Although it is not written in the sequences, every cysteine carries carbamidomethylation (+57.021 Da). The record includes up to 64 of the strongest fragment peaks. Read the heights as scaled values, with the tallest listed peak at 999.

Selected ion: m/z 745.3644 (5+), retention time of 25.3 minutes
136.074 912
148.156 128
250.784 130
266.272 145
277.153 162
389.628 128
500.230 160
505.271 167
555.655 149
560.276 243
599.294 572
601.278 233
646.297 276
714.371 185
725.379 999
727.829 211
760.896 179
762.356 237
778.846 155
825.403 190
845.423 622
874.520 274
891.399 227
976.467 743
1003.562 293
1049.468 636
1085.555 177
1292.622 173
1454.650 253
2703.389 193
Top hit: RPMDVYETGIEYIVAQGPTNQGLNVMVWNQNGK at M+1 - very likely
Molecular formula: C163H253N45O51S2
Calculated monoisotopic mass: 3720.8029 Da
Intensity explained: 57%
Cleavages seen: 10 of 32
Species: Mus musculus
Precursor neutral mass: 3721.786 Da (M+1 peak)
Order taken from the database: R1-D4, T8-G9, I10-E11, I13-V25, V27-W28, N29-K33
Matched peaks: 560.276 [y5] | 845.423 [y7] | 976.467 [y8] | 500.230 [b4] | 599.294 [b5] | 762.356 [b6] | 891.399 [b7] | 1049.468 [b9] | 646.297 [b11 2+] | 1454.650 [b12] | 727.829 [b12 2+] | 277.153 [int(YI)] | 136.074 [imm. Y]

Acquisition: Species: Mus musculus. Sample conditions: strain: HEK293T (expression host); material: purified recombinant ADAMTSL2-Myc-6xHis protein. Proteins were proteolysed with trypsin. Precursors were fragmented using HCD; instrument: Q Exactive.